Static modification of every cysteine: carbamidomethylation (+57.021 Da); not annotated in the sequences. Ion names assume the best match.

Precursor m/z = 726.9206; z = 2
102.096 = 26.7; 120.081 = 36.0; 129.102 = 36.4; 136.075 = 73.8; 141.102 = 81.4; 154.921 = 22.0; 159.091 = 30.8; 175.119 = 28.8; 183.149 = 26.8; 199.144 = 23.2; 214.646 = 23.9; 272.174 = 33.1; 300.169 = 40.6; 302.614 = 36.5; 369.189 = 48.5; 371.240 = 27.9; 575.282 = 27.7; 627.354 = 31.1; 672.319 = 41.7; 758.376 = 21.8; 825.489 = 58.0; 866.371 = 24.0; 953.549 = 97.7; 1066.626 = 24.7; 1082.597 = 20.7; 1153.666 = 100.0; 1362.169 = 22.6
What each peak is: 159.091 [imm(W)] | 175.119 [y1] | 199.144 [int(VV)] | 272.174 [a2] | 300.169 [b2] | 369.189 [b3-H2O] | 371.240 [y3] | 627.354 [y5] | 825.489 [y7] | 953.549 [y8] | 1066.626 [y9] | 1082.597 [b9] | 1153.666 [y10]
Best match: IWSLQVVQQPVR
Confidence in the match: 99%
Modified residues: none
Molecular formula: C67H109N19O17
Theoretical neutral mass: 1451.8249 Da
Matched intensity: 53%
Bonds covered: 7 of 11
Protein: Velvet complex subunit B (ASPBRDRAFT_119931, A0A1L9UTC7)
Residues: 61-72
Residues whose order the peaks leave open: I1-W2, P10-V11

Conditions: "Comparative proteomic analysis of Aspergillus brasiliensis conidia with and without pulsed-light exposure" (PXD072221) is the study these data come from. Organism(s): Aspergillus brasiliensis CBS 101740. The sample: strain: CBS 101740; material: conidia; treatment: untreated control; dose: 0 J/cm2. Peptides were produced with trypsin as the protease. The experiment used Q Exactive HF as its mass spectrometer.